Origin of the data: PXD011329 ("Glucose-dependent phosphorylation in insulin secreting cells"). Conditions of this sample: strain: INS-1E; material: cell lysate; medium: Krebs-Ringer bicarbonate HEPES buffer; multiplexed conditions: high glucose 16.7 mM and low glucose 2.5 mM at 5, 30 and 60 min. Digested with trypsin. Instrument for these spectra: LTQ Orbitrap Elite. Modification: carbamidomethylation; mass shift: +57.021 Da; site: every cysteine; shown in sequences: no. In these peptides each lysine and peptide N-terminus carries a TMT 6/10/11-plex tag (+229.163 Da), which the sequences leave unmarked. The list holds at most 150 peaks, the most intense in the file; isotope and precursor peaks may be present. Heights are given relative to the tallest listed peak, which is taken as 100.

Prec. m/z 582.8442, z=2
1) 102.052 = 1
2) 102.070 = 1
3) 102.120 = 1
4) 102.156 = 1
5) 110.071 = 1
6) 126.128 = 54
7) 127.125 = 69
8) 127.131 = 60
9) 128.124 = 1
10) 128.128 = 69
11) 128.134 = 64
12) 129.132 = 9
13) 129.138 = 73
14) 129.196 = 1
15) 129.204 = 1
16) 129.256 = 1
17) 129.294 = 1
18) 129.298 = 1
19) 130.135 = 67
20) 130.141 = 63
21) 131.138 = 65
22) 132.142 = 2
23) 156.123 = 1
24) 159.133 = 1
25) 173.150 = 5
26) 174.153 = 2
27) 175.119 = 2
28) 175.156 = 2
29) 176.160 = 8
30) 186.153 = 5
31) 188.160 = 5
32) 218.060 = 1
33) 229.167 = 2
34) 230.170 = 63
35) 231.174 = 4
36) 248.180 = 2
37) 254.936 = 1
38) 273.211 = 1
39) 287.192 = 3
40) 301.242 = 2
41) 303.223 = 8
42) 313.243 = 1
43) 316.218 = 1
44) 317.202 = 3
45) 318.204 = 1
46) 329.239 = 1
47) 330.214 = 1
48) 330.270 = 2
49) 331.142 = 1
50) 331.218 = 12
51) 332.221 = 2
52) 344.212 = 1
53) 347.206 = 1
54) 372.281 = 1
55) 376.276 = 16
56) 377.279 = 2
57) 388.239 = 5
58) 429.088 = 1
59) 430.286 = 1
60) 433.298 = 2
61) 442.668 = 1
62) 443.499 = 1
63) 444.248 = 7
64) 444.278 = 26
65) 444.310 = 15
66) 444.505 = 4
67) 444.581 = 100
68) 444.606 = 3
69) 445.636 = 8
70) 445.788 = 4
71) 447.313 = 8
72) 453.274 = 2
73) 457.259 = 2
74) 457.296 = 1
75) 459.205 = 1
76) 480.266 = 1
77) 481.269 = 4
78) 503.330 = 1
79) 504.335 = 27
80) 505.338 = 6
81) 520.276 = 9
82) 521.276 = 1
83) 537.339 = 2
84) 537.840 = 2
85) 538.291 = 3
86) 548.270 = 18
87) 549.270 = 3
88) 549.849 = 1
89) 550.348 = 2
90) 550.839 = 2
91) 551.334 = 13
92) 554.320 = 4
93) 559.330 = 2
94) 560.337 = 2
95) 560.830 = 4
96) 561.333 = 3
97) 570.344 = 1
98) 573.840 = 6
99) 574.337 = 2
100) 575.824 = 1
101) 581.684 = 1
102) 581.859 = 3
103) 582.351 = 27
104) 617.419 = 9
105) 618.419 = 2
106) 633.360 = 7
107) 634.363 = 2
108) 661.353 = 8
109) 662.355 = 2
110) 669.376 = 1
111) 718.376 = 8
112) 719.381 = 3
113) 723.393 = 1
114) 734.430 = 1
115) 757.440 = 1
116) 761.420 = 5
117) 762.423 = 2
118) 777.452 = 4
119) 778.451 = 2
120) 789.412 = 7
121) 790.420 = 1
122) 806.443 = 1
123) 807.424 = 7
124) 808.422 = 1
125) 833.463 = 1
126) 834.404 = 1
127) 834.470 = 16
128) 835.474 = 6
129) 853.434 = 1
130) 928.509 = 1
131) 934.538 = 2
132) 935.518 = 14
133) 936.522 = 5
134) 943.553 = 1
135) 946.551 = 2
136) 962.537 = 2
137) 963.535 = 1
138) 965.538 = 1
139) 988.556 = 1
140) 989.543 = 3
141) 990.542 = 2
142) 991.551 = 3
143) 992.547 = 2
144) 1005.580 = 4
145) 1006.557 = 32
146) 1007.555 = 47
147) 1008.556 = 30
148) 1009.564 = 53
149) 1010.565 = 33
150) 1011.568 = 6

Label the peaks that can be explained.
- 126.128: reporter
- 127.125: reporter
- 127.131: reporter
- 128.124: reporter
- 128.128: reporter
- 128.134: reporter
- 129.132: reporter
- 129.138: reporter
- 130.135: reporter
- 130.141: reporter
- 131.138: reporter
- 132.142: reporter isotope
- 230.170: intact tag
- 231.174: intact tag isotope
- 303.223: a1
- 331.142: internal-GCI
- 331.218: b1
- 332.221: b1 isotope
- 376.276: y1
- 377.279: y1 isotope
- 388.239: b2
- 430.286: y2-NH3
- 447.313: y2
- 504.335: y3
- 505.338: y3 isotope
- 520.276: a3
- 521.276: a3 isotope
- 548.270: b3
- 549.270: b3 isotope
- 573.840: precursor-H2O++
- 574.337: precursor-H2O++ isotope
- 617.419: y4
- 618.419: y4 isotope
- 633.360: a4
- 634.363: a4 isotope
- 661.353: b4
- 662.355: b4 isotope
- 718.376: b5
- 719.381: b5 isotope
- 761.420: a6
- 762.423: a6 isotope
- 777.452: y5
- 778.451: y5 isotope
- 789.412: b6
- 790.420: b6 isotope
- 834.470: y6
- 835.474: y6 isotope

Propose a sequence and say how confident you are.
* TGCIGAK (near certain, 99%)

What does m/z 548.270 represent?
m/z 548.270 is due to b3, that is, the first 3 residues (TGC), charge 1+.

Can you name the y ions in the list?
y1, y2, y3, y4, y5 and y6.

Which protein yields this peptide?
Large ribosomal subunit protein uL5 (Rpl11, P62914), residues 148 to 154.

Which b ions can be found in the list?
b1, b2, b3, b4, b5 and b6.